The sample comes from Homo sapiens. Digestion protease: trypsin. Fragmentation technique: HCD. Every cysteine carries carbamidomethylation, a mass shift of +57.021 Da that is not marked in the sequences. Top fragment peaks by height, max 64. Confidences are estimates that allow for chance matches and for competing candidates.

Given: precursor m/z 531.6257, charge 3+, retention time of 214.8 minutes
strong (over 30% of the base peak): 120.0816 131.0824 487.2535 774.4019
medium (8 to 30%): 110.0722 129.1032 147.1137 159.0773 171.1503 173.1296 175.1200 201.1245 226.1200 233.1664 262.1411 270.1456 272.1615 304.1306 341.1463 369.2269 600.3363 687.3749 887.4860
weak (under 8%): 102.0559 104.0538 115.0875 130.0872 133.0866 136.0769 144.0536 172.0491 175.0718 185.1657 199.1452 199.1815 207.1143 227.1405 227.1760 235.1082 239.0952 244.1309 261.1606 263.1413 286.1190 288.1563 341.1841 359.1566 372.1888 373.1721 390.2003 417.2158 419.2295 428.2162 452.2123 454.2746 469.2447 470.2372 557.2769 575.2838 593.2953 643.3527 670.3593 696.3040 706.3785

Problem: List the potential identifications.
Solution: SALFSSLLSSLPQDK
Confidence in the match: 0.99

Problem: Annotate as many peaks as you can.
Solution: 147.1137 is y1, 262.1411 is y2, 390.2003 is y3, 487.2535 is y4, 244.1309 is y4^2+, 600.3363 is y5, 687.3749 is y6, 774.4019 is y7, 887.4860 is y8, 159.0773 is b2, 272.1615 is b3, 419.2295 is b4, 593.2953 is b6, 706.3785 is b7, 129.1032 is y1-H2O, 130.0872 is y1-NH3, 372.1888 is y3-H2O, 373.1721 is y3-NH3, 469.2447 is y4-H2O, 575.2838 is b6-H2O, 131.0824 is a2, 173.1296 is int. SL-CO, 175.0718 is int. SS, 199.1815 is int. LL-CO, 201.1245 is int. SL, 207.1143 is int. FS-CO, 226.1200 is int. PQ, 227.1760 is int. LL, 233.1664 is int. LF-CO, 235.1082 is int. FS, 261.1606 is int. LF, 270.1456 is int. SSL-H2O, 288.1563 is int. SSL, 341.1463 is int. PQD, 120.0816 is imm(F)

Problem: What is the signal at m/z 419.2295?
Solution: The peak at m/z 419.2295 is b4: the first 4 residues (SALF), charge 1+.

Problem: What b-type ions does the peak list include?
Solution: b2, b3, b4, b6 and b7.

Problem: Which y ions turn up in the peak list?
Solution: y1, y2, y3, y4, y5, y6, y7 and y8.